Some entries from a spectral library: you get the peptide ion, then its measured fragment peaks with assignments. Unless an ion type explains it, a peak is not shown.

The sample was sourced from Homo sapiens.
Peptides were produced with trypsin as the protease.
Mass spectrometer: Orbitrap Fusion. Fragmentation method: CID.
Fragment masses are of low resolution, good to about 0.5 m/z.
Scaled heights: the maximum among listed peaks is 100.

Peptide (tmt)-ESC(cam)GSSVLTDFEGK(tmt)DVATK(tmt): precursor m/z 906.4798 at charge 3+
1541.7 = 12 b12+
1265.6 = 49 b10+
1180.5 = 25 y18++
1162.6 = 20 b18-H2O++
1150.7 = 15 b9+
1136.9 = 20 y17++
1121.4 = 22 b17++
1085.7 = 21 b16++
1049.5 = 15 b8+
1035.8 = 53 b15++
978.8 = 28 b14++
892.0 = 53 y12++
835.1 = 26 y11++
784.6 = 18 y10++
762.5 = 21 y5+
727.1 = 100 y9++
648.4 = 13 y4+ isotope
647.5 = 36 y4+
589.1 = 61 y7++
477.3 = 20 y2+
446.3 = 19 b2+
376.4 = 19 y1+
331.2 = 13 a1+
Match probability: 0.99

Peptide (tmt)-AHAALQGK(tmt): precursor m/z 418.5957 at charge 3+
693.4 = 26 b5+
580.3 = 22 b4+
561.4 = 31 y3+
434.3 = 17 y2+ isotope
433.3 = 61 y2+
410.4 = 100 a2+
376.3 = 27 y1+
347.4 = 39 b5++
290.8 = 36 b4++
255.3 = 14 b3++
Match probability: 0.90

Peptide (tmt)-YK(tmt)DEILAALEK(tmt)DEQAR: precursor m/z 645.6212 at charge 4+
858.3 = 61 y13++
803.0 = 45 b10++
793.7 = 16 y12++
736.9 = 30 y11++
693.4 = 94 b12+++
681.8 = 18 b8++
680.5 = 11 y10++
610.8 = 30 b6++ or y14+++
554.5 = 31 b5++
504.2 = 11 y4+ isotope
503.3 = 48 y4+
497.9 = 15 b4++
488.3 = 21 y6++
433.3 = 100 b3++
376.0 = 15 b2++
Match probability: 0.99

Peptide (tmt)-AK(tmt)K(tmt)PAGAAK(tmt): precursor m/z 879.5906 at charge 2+
1458.1 = 12 y8+
1382.9 = 19 b8+
1311.9 = 19 b7+
1240.9 = 10 b6+
1183.9 = 15 b5+
1101.6 = 8 y7+ isotope
1100.7 = 15 y7+
1082.8 = 7 y7-H2O+
1016.9 = 12 b3+ isotope
1015.8 = 68 b3+
987.8 = 18 a3+
870.9 = 22 parent-H2O++
744.5 = 45 y6+ isotope
743.5 = 100 y6+
729.7 = 60 y8++
692.1 = 39 b8++
658.5 = 40 b2+
630.4 = 8 a2+
592.4 = 10 b5++
575.4 = 10 y4+
551.1 = 7 y7++
518.3 = 7 y3+
376.3 = 17 y1+
Match probability: 0.99

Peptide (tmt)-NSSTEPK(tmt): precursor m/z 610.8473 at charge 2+
878.5 = 6 y6+ isotope
877.5 = 12 y6+
791.5 = 6 y5+ isotope
790.5 = 12 y5+
749.4 = 33 b5+ isotope
748.4 = 67 b5+
731.3 = 7 b5-NH3+
730.4 = 7 b5-H2O+
720.4 = 13 a5+
703.4 = 9 y4+
619.3 = 6 b4+
602.1 = 76 parent-H2O++
584.5 = 12 y3-H2O+
518.3 = 10 b3+
474.4 = 27 y2+ isotope
473.4 = 100 y2+
431.2 = 11 b2+
376.3 = 28 y1+
344.3 = 13 b1+
Match probability: 0.99